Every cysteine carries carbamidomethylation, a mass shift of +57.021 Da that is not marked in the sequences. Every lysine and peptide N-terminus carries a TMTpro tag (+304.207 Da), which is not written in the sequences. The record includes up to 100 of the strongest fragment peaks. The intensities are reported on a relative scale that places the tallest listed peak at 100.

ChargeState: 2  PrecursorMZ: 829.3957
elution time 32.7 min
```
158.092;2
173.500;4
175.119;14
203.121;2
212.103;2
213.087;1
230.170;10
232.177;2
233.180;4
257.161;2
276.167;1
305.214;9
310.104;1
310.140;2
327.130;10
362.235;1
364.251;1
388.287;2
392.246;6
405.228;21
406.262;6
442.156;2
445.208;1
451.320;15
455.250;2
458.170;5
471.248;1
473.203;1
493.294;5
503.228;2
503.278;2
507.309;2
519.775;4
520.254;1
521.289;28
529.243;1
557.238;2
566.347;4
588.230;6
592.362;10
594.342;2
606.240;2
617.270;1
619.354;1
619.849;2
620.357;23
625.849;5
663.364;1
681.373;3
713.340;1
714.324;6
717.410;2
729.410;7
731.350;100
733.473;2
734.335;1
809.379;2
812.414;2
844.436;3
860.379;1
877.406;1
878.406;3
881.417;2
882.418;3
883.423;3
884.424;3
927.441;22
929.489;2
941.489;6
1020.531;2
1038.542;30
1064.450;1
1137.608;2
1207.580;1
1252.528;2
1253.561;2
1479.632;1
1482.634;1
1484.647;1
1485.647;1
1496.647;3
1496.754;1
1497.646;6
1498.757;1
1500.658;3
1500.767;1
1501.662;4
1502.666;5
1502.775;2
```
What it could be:
#1 TTSSMDPNDMVR: very strong, 99%
Modifications: only the fixed ones | Chemical formula: C60[13C]7H113N17[15N]2O25S2 | Calculated mass: 1656.7772 Da | Intensity explained: 47% | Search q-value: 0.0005 | Protein's organism: Rattus norvegicus | Observed mass: 1656.777 Da | Order not fixed by the main ion series: P7-N8, M10-V11
Peak labels: {"y(1)-NH3": 158.092, "y(1)": 175.119, "internal-PN": 212.103, "internal-DP": 213.087, "y(2)-NH3": 257.161, "tag ion": 305.214, "internal-DPN": 327.130, "y(3)": 405.228, "b(1)": 406.262, "internal-DPND": 442.156, "internal-MDPN": 458.170, "y(4)-NH3": 503.228, "b(2)": 507.309, "y(4)": 520.254, "internal-PNDMV": 557.238, "a(3)": 566.347, "b(3)": 594.342, "y(5)-NH3": 617.270, "b(4)-H2O": 663.364, "b(4)": 681.373, "y(6)-H2O": 713.340, "y(6)-NH3": 714.324, "y(6)": 731.350, "b(5)": 812.414, "b(6)": 927.441, "y(9)": 1064.450, "y(11)": 1252.528, "b(9)": 1253.561}
Likely co-fragmented peptide: SEVPPDYDK, 2+, precursor 829.45. Ions: y(1) 451.320, b(2) 521.289, b(3) 620.357, b(4) 717.410, y(3) 729.410, y(4) 844.436, b(6) 929.489, y(5) 941.489, y(6) 1038.542, y(7) 1137.608, b(8) 1207.580

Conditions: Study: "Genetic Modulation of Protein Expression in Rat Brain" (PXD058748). The specimen is from Rattus norvegicus. Sample conditions: material: whole brain. Proteolytic enzyme: trypsin. MS instrument: Orbitrap Fusion | fragmentation: HCD.